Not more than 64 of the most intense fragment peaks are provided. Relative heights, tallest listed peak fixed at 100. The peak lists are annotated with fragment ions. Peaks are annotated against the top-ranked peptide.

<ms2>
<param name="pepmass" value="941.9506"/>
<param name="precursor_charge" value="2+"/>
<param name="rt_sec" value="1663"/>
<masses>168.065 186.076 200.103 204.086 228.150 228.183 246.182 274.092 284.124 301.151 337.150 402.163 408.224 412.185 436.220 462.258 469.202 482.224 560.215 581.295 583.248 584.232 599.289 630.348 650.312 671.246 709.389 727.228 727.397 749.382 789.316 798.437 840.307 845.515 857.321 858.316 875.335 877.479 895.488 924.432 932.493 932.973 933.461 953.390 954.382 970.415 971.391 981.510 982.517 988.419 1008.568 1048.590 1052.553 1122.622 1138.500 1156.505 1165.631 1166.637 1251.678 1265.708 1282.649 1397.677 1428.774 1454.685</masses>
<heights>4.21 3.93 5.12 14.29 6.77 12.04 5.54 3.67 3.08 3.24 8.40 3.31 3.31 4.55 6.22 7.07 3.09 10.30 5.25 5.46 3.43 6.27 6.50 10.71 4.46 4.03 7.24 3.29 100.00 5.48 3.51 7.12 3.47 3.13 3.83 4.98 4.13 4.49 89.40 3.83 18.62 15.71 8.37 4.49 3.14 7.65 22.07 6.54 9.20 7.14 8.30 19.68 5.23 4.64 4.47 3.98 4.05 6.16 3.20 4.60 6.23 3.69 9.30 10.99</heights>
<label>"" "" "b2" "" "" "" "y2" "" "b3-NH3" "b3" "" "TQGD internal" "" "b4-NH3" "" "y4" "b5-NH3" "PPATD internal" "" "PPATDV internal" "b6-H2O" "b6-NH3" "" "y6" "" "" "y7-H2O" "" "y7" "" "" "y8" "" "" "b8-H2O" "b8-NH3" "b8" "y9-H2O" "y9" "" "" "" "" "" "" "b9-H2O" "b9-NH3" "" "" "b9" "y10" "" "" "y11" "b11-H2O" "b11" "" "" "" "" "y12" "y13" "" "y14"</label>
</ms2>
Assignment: QATQGDC[Carbamidomethyl]NIPAPPATDVK (confidence 99%)
PTMs: carbamidomethylation on C7 | Elemental formula: C78H127N23O29S | Calculated monoisotopic mass: 1881.8891 Da | Precursor error: -1.3 ppm | Taxon: Equus caballus

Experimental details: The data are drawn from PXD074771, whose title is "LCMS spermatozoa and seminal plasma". The sample derives from Equus caballus. Paired proteomic comparison of seminal plasma and spermatozoa fractions obtained from the same ejaculates of adult stallions. The aim is to compare abundance-based functional specialization between the two semen compartments. Sample details: material: spermatozoa (semen pellet). The proteins were cleaved with trypsin. The measurements used Q Exactive HF as the mass spectrometer and HCD for fragmentation.